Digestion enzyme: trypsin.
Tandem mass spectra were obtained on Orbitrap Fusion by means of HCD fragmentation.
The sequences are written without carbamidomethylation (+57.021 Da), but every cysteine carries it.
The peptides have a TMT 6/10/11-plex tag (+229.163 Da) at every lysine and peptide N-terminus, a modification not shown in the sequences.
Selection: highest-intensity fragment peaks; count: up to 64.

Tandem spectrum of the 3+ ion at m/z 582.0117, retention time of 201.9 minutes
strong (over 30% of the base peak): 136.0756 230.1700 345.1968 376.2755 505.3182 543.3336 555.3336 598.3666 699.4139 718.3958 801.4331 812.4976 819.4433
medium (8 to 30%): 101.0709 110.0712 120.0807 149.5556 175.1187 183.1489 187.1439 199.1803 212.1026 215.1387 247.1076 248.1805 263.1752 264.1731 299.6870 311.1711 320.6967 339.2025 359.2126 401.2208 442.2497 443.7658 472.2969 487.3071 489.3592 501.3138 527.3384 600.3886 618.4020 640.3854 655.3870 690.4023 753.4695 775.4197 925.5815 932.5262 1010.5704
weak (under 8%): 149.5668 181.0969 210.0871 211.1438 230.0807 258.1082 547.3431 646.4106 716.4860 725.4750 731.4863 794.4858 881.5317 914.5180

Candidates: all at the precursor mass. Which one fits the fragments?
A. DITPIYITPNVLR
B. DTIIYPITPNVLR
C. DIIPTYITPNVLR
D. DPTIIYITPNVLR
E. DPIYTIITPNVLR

Candidate E. For the b and y ions, the match counts are 8 for A, 8 for B, 8 for C, 9 for D and 13 for E.

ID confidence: 99%
Ion assignments:
175.1187	y1+
501.3138	y4+
598.3666	y5+
299.6870	y5++
699.4139	y6+
812.4976	y7+
925.5815	y8+
345.1968	b1+
442.2497	b2+
555.3336	b3+
718.3958	b4+
819.4433	b5+
932.5262	b6+
794.4858	y7-H2O+
801.4331	b5-H2O+
914.5180	b6-H2O+
527.3384	a3+
690.4023	a4+
183.1489	internal PI-CO
187.1439	internal TI-CO
211.1438	internal PI
212.1026	internal PN
215.1387	internal TI
311.1711	internal PNV
136.0756	imm(Y)
230.1700	cleaved tag